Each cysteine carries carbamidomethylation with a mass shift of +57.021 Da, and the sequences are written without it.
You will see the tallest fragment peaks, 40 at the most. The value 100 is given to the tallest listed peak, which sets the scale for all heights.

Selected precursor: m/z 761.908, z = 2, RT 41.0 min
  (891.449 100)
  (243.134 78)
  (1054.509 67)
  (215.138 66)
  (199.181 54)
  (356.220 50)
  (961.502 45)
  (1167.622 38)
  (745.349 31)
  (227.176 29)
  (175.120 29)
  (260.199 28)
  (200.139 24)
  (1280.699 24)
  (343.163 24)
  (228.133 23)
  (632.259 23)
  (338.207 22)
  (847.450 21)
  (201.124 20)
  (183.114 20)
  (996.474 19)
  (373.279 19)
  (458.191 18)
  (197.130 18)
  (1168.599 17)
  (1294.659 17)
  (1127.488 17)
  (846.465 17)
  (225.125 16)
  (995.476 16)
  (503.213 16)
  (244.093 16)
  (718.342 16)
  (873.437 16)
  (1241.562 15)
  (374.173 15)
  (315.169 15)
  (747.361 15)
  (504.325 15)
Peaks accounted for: 260.199 is y2 | 891.449 is y7 | 1054.509 is y8 | 1280.699 is y10 | 243.134 is b2 | 356.220 is b3 | 873.437 is y7-H2O | 225.125 is b2-H2O | 338.207 is b3-H2O | 215.138 is a2 | 199.181 is int LL-CO | 227.176 is int LL | 374.173 is int PFE | 503.213 is int PFEE | 632.259 is int PFEEE
Top candidate: ELLLYPFEEELK
Chance of being right: 0.90
Alternative assignments: none
Modifications: none
Molecular formula: C73H111N13O22
Calculated mass: 1521.7967 Da
Intensity explained: 53%
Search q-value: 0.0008
Order not shown by the fragments: E1-L2, P6-E10, L11-K12

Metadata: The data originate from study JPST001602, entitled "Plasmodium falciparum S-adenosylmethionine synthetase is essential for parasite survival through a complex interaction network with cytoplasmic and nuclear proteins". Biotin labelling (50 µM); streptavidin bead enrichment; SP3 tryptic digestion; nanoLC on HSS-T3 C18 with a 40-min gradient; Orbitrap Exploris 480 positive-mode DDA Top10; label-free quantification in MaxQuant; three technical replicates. Conditions of this sample: organism: Plasmodium falciparum; strain: NF54; extract: streptavidin pull-down of biotinylated proteins; method: nanoLC-MS/MS Orbitrap Exploris 480 DDA positive mode. The proteins had been digested by trypsin. The fragmentation method was HCD.